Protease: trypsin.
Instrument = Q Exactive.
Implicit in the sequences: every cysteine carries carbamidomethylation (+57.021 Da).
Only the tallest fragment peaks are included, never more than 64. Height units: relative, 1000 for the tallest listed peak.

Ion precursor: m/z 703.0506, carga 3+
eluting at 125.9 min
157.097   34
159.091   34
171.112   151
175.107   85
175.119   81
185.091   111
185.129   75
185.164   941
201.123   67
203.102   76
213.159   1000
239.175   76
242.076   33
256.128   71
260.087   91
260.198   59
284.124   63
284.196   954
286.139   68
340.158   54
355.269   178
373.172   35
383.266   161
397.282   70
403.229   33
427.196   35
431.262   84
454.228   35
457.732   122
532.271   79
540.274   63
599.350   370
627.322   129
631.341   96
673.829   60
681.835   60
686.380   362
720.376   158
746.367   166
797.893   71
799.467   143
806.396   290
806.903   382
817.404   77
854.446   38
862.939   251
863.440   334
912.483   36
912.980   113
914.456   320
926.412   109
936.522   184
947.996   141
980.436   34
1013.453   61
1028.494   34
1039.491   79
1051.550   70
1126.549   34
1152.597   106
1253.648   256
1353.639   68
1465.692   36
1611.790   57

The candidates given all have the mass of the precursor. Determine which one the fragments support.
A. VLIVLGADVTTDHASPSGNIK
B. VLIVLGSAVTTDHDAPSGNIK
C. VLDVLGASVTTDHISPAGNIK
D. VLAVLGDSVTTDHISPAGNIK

D.

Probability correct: 99%
Peaks accounted for: 260.198 = y2, 431.262 = y4, 599.350 = y6, 686.380 = y7, 799.467 = y8, 936.522 = y9, 1051.550 = y10, 1152.597 = y11, 1253.648 = y12, 627.322 = y12^2, 720.376 = y14^2, 1611.790 = y16, 806.396 = y16^2, 862.939 = y17^2, 912.483 = y18^2, 947.996 = y19^2, 213.159 = b2, 284.196 = b3, 383.266 = b4, 797.893 = y16-17^2, 185.164 = a2, 355.269 = a4, 157.097 = int. SP-28, 171.112 = int. AV, 185.091 = int. SP, 185.129 = int. LA, 201.123 = int. VT, 242.076 = int. GDS-18, 256.128 = int. SPA, 260.087 = int. GDS, 286.139 = int. LGD, 340.158 = int. PAGN, 373.172 = int. LGDS, 397.282 = int. LAVL, 806.903 = y16^2 isotope, 863.440 = y17^2 isotope
Further peaks fit a co-eluting peptide: TTANGGKDWFNPADVEVER, 3+, precursor 702.67. Ions: 175.119 = y1, 203.102 = b2, 403.229 = y3, 532.271 = y4, 631.341 = y5, 746.367 = y6, 817.404 = y7, 914.456 = y8, 1028.494 = y9